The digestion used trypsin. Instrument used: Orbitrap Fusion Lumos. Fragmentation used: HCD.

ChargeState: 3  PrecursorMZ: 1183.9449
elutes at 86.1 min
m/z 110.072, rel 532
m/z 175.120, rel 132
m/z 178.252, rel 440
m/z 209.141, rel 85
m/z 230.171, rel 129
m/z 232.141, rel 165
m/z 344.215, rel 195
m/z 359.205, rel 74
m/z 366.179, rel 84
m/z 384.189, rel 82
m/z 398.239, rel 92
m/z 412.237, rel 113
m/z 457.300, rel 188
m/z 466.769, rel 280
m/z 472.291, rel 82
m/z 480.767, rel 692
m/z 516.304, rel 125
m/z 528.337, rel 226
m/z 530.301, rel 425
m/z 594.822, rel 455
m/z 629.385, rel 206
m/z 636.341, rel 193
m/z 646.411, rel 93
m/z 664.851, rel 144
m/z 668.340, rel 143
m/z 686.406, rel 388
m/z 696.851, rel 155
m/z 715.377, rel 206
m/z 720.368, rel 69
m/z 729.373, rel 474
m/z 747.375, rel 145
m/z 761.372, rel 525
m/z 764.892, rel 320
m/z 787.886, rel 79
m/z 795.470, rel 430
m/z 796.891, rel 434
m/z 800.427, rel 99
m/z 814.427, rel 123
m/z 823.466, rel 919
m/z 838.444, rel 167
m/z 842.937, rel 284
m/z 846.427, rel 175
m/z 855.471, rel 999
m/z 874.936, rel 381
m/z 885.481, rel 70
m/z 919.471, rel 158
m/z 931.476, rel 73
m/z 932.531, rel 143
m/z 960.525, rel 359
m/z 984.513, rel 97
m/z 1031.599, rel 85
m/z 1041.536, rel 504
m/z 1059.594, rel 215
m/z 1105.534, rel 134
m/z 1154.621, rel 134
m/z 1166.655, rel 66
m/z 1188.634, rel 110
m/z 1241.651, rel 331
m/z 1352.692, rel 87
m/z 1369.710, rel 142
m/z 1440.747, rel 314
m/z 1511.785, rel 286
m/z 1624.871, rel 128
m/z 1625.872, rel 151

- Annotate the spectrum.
  y1 +R 175.12
y8 919.47
y10 +GE 1105.53
b1 +[TMT6plex]-N 344.22
b2 +L 457.30
b3 +A 528.34
b4 +T 629.39
b5 +G 686.41
b6 +H 823.47
b6(2+) 412.24
b7 +H 960.53
b7(2+) 480.77
b8 +V 1059.59
b8(2+) 530.30
b9 +E 1188.63
b9(2+) 594.82
b10(2+) +M[Oxidation] 668.34
b11(2+) +G 696.85
b12(2+) +E 761.37
b13(2+) +A 796.89
b14(2+) +V 846.43
b15(2+) +G 874.94
b16(2+) +I 931.48
y3-CH4SO 359.21
y4-CH4SO 472.29
y8-CH4SO 855.47
y9-CH4SO 984.51
y10-CH4SO 1041.54
y11-CH4SO 1154.62
y12-CH4SO 1241.65
y13-CH4SO 1369.71
y14-CH4SO 1440.75
y15-CH4SO 1511.79
y16-CH4SO 1624.87
b13-H2O(2+) 787.89
a6 795.47
a7 932.53
a8 1031.60
internal HVE 366.18
internal PGTQ 384.19
immonium H 110.07
whole tag 230.17
y16-CH4SO iso1 1625.87

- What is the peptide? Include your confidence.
  [TMT6plex]-NLATGHHVEM[Oxidation]GEAVGIIAAQSIGEPGTQLTM[Oxidation]R [98%]

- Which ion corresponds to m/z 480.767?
  m/z 480.767 is assigned as b7(2+), that is, the first 7 residues (NLATGHH), charge 2+.

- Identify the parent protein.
  DNA-directed RNA polymerase subunit beta' (rpoC, Q250N9), residues 867 to 898.